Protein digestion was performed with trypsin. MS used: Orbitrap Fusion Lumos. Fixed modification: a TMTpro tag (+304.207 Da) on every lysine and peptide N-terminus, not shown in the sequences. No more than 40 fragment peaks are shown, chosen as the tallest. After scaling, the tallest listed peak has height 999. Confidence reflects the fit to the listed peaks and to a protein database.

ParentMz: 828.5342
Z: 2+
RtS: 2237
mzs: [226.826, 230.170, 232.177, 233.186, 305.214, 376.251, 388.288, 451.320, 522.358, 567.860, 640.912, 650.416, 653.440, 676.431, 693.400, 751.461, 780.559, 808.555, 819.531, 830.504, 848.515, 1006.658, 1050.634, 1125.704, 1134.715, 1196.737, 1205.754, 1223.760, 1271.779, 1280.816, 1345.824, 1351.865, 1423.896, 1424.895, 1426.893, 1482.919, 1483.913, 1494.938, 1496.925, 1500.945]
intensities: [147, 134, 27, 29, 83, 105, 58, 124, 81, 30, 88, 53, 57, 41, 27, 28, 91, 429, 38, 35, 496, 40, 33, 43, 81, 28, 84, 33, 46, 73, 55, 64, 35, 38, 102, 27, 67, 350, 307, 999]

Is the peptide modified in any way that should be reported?
None to report.

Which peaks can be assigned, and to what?
y5 (848.515); b2 (808.555); y1 (451.320); b1 (376.251); a2 (780.559); y6^2+ (640.912); b6 (1205.754); intact tag (305.214); y2 (522.358); b5 (1134.715); y6 (1280.816); y3 (650.416); b4 (1006.658); p-H2O^2+ (819.531); y5-H2O (830.504); b5^2+ (567.860); y4 (751.461)

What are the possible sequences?
1) AKPTQAK 99%

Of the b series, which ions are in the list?
b1, b2, b4, b5 and b6.